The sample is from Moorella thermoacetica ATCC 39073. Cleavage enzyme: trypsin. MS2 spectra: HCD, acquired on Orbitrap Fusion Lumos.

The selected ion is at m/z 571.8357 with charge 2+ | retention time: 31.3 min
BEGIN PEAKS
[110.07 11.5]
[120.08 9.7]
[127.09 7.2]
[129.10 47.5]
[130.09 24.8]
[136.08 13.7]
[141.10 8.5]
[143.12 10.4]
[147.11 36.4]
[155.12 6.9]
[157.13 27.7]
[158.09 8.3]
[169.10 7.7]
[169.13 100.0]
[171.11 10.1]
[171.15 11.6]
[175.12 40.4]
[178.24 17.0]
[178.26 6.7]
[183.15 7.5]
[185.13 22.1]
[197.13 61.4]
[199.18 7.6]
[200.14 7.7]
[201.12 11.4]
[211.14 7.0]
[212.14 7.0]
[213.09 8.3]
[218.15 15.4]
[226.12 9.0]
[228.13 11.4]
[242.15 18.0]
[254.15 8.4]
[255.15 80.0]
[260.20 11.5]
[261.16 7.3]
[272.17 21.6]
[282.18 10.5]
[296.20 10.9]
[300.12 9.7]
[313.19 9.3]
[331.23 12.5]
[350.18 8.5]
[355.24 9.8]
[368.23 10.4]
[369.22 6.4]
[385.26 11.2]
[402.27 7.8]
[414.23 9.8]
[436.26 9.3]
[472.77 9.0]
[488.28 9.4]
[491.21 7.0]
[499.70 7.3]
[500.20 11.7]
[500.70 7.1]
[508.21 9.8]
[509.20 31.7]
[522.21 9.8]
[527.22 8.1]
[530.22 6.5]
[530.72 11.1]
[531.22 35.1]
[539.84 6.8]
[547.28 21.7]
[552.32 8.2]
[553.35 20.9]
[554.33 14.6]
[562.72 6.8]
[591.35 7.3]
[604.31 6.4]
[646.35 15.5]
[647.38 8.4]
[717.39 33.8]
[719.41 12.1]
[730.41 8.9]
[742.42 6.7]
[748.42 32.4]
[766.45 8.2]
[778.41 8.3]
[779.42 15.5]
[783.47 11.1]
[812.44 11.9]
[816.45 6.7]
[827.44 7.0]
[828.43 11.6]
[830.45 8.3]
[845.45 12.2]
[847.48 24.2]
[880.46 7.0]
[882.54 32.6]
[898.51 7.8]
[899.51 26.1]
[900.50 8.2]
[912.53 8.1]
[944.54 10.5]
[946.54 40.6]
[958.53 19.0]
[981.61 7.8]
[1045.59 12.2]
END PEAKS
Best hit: PVVQQM(+15.99)ILAK, confident
Modifications: oxidation on M6
Explained intensity: 33%
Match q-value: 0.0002
Explained peaks: 147.11: y1 +K, 218.15: y2 +A, 331.23: y3 +L, 591.35: y5 +M(+15.99)I, 719.41: y6 +Q, 847.48: y7 +Q, 946.54: y8 +V, 197.13: b2 +PV, 296.20: b3 +V, 552.32: b5 +QQ, 812.44: b7 +M(+15.99)I, 129.10: y1-H2O, 130.09: y1-NH3, 200.14: y2-H2O, 201.12: y2-NH3, 783.47: y7-CH4SO, 830.45: y7-NH3, 882.54: y8-CH4SO, 981.61: y9-CH4SO, 169.13: a2, 539.84: precursor-CH4SO^2+